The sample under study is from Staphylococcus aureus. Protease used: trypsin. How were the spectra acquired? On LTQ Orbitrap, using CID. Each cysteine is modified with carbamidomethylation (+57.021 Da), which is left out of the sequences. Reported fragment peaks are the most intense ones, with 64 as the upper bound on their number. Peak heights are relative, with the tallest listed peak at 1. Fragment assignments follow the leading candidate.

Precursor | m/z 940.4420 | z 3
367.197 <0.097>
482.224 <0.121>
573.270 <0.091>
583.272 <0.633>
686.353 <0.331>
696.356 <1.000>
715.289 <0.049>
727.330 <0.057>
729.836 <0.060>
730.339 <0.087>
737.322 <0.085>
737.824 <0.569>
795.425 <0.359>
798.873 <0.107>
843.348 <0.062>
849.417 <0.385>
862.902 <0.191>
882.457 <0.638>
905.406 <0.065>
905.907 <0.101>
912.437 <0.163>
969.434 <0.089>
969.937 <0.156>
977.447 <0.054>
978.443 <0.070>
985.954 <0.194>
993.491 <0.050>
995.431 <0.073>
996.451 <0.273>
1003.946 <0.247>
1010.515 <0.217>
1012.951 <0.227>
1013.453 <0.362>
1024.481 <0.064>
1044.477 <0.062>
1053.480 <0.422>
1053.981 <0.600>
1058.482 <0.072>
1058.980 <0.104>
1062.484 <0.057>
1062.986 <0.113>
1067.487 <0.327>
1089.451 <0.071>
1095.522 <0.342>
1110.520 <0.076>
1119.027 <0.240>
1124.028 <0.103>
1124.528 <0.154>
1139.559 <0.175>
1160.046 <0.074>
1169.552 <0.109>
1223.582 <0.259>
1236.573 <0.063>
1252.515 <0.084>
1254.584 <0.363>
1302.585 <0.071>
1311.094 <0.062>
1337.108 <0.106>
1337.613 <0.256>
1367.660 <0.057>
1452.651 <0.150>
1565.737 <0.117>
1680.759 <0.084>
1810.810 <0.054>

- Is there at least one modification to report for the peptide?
  Yes. Present: oxidation on M9.

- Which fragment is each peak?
  367.197 [y3] | 482.224 [y4] | 573.270 [b6] | 583.272 [y5] | 686.353 [b7] | 696.356 [y6] | 795.425 [y7] | 798.873 [y14 2+] | 849.417 [b8] | 862.902 [y15 2+] | 882.457 [y8] | 912.437 [y16 2+] | 977.447 [y17-NH3 2+] | 978.443 [b9-H2O] | 985.954 [y17 2+] | 993.491 [y9-NH3] | 996.451 [b9] | 1010.515 [y9] | 1058.482 [y18-H2O 2+] | 1058.980 [y18-NH3 2+] | 1067.487 [y18 2+] | 1095.522 [b10] | 1124.028 [y19 2+] | 1124.528 [y19 2+ iso1] | 1139.559 [y10] | 1223.582 [b11] | 1236.573 [y11-H2O] | 1254.584 [y11] | 1302.585 [y23-NH3 2+] | 1311.094 [y23 2+] | 1337.613 [b12] | 1367.660 [y12] | 1452.651 [b13] | 1565.737 [b14] | 1680.759 [b15]

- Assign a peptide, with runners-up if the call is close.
  #1 VVGDMALYM[Oxidation]VQNDLDEQSVITDGYK	0.99